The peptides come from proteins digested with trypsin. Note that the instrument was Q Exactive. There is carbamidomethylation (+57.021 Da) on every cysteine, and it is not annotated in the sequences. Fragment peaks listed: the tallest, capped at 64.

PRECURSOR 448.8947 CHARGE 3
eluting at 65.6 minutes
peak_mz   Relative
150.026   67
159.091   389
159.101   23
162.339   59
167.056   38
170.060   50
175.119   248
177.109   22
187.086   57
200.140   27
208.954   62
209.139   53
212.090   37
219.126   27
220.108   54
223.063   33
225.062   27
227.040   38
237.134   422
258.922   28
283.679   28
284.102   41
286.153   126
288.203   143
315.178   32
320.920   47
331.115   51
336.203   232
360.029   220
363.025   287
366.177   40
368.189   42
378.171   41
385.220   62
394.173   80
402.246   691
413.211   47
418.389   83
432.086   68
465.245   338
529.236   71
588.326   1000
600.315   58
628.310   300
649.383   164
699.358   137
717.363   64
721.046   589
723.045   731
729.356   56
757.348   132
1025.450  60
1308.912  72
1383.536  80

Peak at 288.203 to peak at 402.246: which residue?
The gap comes to 114.043. The residue that fits is asparagine (N), residue mass 114.043.

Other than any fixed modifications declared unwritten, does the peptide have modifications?
None to report.

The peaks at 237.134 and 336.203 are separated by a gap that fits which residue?
The spacing comes out at 99.069. That corresponds to valine (V), residue mass 99.068.

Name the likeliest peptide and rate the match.
VHVEYEWNLR
How sure: 99%

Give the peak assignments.
- y1, 175.119
- y2, 288.203
- y3, 402.246
- y4, 588.326
- y5, 717.363
- b2, 237.134
- b3, 336.203
- b4, 465.245
- b5, 628.310
- b6, 757.348
- b8(2+), 529.236
- y3-NH3, 385.220
- y4-NH3(2+), 286.153
- y5-H2O, 699.358
- b2-H2O, 219.126
- a2, 209.139
- a5, 600.315
- a6, 729.356
- internal-HVE, 366.177
- W immonium, 159.091

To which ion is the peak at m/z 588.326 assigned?
Peak at m/z 588.326, assigned y4: the last 4 residues (WNLR), charge 1+.

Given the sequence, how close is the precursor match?
The error is 0.0 ppm, given a calculated m/z of 448.8947.